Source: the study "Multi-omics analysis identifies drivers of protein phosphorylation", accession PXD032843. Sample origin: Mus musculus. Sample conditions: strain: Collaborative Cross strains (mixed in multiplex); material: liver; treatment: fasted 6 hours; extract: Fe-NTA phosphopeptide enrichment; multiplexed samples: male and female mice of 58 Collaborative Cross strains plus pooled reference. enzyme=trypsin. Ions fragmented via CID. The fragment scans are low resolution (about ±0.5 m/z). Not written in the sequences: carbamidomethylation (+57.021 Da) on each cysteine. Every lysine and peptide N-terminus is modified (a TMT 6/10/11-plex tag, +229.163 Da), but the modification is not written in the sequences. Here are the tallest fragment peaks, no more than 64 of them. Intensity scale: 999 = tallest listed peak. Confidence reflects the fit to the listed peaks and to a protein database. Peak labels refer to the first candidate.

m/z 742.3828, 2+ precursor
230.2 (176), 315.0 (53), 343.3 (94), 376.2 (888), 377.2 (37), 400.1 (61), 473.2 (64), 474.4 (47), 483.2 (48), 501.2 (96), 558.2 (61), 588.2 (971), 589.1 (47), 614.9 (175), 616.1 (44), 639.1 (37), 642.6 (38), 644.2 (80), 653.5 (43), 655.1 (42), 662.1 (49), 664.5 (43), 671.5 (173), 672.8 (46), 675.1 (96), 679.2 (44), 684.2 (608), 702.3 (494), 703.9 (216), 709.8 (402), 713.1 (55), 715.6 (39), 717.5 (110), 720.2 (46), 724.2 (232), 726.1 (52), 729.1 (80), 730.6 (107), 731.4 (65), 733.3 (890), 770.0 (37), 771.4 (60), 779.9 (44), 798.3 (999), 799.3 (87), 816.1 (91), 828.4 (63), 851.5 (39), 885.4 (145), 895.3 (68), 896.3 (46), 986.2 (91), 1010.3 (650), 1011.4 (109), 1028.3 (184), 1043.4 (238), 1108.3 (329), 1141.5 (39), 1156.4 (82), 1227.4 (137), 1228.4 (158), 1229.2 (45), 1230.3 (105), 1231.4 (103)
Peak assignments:
315.0  a1
343.3  b1
376.2  y1
377.2  y1 isotope
400.1  b2
483.2  b3-H2O
501.2  b3
558.2  b4
588.2  y3
589.1  y3 isotope
729.1  b7
733.3  p-H2O^2
771.4  y6-H3PO4
798.3  b8-H3PO4
799.3  b8-H3PO4 isotope
828.4  y7-H3PO4
885.4  y8-H3PO4
895.3  b9-H3PO4
896.3  b8
1010.3  b10-H3PO4
1011.4  b10-H3PO4 isotope
1043.4  y10-H3PO4
1108.3  b10
Putative peptide: LGTGGGGS[Phospho]PDK
Confidence: confident, 99%
Close rivals: -
Precursor error: +1.7 ppm; Matched intensity: 56%; Backbone bonds with an ion: 7 of 10; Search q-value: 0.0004